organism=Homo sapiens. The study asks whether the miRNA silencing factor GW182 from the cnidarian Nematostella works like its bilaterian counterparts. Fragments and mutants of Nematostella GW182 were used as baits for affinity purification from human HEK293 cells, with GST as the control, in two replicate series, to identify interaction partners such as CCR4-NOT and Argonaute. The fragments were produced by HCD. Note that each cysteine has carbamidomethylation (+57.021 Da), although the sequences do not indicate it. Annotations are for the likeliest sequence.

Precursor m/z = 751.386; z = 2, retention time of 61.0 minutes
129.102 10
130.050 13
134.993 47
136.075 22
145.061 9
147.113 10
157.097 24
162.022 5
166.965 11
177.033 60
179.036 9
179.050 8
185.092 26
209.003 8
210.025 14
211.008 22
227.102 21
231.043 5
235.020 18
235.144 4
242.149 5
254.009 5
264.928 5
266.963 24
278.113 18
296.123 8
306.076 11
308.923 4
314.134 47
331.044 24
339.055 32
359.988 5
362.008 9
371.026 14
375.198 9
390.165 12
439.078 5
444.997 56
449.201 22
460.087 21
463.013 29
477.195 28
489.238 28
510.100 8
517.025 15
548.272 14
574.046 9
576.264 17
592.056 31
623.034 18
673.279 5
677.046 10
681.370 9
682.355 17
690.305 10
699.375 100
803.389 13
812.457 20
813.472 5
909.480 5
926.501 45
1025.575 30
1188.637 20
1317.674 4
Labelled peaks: 147.113 y1+ | 375.198 y4+ | 489.238 y5+ | 699.375 y7+ | 812.457 y8+ | 926.501 y9+ | 1025.575 y10+ | 1188.637 y11+ | 1317.674 y12+ | 185.092 b2+ | 314.134 b3+ | 477.195 b4+ | 576.264 b5+ | 690.305 b6+ | 803.389 b7+ | 129.102 y1-H2O+ | 682.355 y7-NH3+ | 909.480 y9-NH3+ | 296.123 b3-H2O+ | 673.279 b6-NH3+ | 157.097 a2+ | 449.201 a4+ | 548.272 a5+ | 227.102 PE internal | 390.165 PEY internal | 136.075 immonium Y
Likeliest peptide: SPEYVNLPINGNGK, probability 99%
Mods: none
Chemical formula: C66H104N18O22
Intensity explained: 48%
Backbone bonds with an ion: 9 of 13
Source protein: Glutathione S-transferase P (GSTP1, P09211)
Position in protein: 196-209
Neutral mass: 1500.757 Da